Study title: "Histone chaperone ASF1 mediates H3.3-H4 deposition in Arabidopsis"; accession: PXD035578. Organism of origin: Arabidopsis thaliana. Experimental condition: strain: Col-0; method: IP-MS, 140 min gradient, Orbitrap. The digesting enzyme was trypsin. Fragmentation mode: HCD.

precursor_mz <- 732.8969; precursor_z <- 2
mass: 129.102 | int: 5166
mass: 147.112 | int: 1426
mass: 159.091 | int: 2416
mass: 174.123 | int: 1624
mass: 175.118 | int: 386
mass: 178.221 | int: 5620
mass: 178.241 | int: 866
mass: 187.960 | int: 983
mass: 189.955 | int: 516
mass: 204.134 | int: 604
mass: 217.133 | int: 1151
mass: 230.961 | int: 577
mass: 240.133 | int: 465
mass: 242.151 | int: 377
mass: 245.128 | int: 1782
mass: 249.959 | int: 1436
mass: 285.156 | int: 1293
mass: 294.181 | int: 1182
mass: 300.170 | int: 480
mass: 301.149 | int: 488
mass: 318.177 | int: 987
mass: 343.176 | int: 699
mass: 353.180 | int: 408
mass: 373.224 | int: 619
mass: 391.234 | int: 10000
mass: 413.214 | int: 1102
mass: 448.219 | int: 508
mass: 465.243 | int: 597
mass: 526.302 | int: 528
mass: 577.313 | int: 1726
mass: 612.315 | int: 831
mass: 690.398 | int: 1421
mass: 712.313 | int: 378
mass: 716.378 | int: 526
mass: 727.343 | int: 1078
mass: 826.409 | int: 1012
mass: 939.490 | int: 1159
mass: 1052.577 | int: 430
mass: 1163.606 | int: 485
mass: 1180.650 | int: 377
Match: (cam)-VQQLLVDFFNGK [moderate, 75%] / anything else [very low, 25%]
Peak labels: 147.11: y1 | 204.13: y2 | 318.18: y3 | 465.24: y4 | 612.32: y5 | 727.34: y6 | 826.41: y7 | 939.49: y8 | 1052.58: y9 | 285.16: b2 | 413.21: b3 | 526.30: b4 | 301.15: y3-NH3 | 448.22: y4-NH3 | 1163.61: y10-NH3 | 129.10: a1